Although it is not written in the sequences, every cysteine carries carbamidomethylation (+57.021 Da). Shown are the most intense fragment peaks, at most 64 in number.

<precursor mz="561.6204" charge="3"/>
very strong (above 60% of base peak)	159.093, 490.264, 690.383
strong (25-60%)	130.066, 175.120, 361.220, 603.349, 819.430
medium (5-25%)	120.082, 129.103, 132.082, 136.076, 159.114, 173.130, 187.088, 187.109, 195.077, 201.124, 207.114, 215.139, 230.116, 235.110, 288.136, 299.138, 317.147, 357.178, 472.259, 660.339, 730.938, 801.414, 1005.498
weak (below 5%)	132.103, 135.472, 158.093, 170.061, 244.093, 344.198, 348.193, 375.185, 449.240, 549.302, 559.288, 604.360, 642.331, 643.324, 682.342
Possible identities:
1. TQSFLTWESLESVR (confident, 99%)
Modifications: none; Elemental formula: C75H115N19O25; Mass error: +4.9 ppm; Observed mass: 1681.839 Da; Order not fixed by the main ion series: T1-Q2, F4-T6, S12-V13
Fragment matches:
y1 175.120
y3 361.220
y4 490.264
y5 603.349
y6 690.383
y7 819.430
y8 1005.498
b2 230.116
b3 317.147
y1-NH3 158.093
y3-NH3 344.198
y4-H2O 472.259
y7-H2O 801.414
b3-H2O 299.138
b5-H2O 559.288
b6-H2O 660.339
internal SV-CO 159.114
internal SL-CO 173.130
internal SV 187.109
internal SL 201.124
internal SF-CO 207.114
internal LT 215.139
internal SF 235.110
internal TW 288.136
internal SFL 348.193
internal SFLT 449.240
immonium F 120.082
immonium W 159.093

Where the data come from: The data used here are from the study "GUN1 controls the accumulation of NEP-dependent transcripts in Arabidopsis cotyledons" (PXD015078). The sample derives from Arabidopsis thaliana. Experimental condition: strain: Col-0; genotype: wild type; material: seedlings (cotyledons); treatment: lincomycin; time: 6 days after sowing; extract: soluble protein fraction. Digestion was done with trypsin. Recorded on Q Exactive.